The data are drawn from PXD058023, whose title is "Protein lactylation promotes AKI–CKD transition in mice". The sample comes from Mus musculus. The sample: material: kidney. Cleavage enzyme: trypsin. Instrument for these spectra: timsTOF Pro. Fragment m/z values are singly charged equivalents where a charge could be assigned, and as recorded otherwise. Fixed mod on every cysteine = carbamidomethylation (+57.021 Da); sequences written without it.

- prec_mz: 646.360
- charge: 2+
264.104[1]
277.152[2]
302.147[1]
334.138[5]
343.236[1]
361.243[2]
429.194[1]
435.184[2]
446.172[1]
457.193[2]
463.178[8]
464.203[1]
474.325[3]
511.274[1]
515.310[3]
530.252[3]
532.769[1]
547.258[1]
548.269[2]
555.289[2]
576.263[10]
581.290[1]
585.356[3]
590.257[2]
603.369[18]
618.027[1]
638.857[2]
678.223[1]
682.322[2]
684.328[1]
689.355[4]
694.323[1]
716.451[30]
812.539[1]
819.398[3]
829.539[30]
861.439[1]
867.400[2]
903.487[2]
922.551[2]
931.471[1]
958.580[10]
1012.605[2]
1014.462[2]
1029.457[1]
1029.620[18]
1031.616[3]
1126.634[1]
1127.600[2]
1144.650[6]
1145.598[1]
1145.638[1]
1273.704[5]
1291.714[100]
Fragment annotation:
334.14: b3
361.24: y2
429.19: internal-DAEL
435.18: a4
463.18: b4
474.33: y3
515.31: y8^2
548.27: a5
576.26: b5
585.36: y4-H2O
603.37: y4
689.36: b6
716.45: y5
829.54: y6
931.47: b8
958.58: y7
1012.61: y8-NH3
1029.62: y8
1126.63: y9-H2O
1127.60: b9-H2O
1144.65: y9
1145.60: b9
1291.71: precursor
Ranked matches:
  FDAELLEIK[+86.0368]K: probable
PTMs: hydroxyisobutyrylation on K9; Elemental formula: C60H98N12O19; Backbone bonds with an ion: 9 of 9; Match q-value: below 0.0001; Protein: RWD domain-containing protein 1 (Rwdd1, Q9CQK7); Position in protein: 158-167; Species: Mus musculus; Neutral mass: 1290.705 Da